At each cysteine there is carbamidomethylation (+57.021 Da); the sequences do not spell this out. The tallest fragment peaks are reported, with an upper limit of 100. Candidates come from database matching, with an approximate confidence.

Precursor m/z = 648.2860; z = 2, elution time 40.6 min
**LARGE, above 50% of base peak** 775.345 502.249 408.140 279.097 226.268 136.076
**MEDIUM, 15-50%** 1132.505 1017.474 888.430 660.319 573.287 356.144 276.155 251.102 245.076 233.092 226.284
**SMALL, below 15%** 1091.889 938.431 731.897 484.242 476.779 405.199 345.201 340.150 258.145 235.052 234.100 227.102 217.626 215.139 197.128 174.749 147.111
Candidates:
  YDEIDSAPEEK (0.99)
Modifications: none
Bond coverage: 10 of 10
Protein match: Elongation factor Tu, chloroplastic (tufA, P17746)
Organism: Chlamydomonas reinhardtii
Neutral mass: 1294.557 Da
Residues whose order the peaks leave open: none
Assignments:
mz,ion
136.08,imm. Y
502.25,y4
279.10,b2
775.35,y7
408.14,b3
251.10,a2
660.32,y6
356.14,internal PEE
573.29,y5
1132.51,y10
888.43,y8
245.08,internal DE
1017.47,y9
276.16,y2
258.15,y2-H2O
484.24,y4-H2O
405.20,y3
147.11,y1
227.10,internal PE

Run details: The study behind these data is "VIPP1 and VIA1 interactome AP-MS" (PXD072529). The study's record names Synechocystis sp. PCC 6803 and Chlamydomonas reinhardtii. Sample conditions: extract: co-immunoprecipitation eluate, in-gel trypsin digest. Protein digestion was performed with trypsin. Peptide fragmentation: HCD.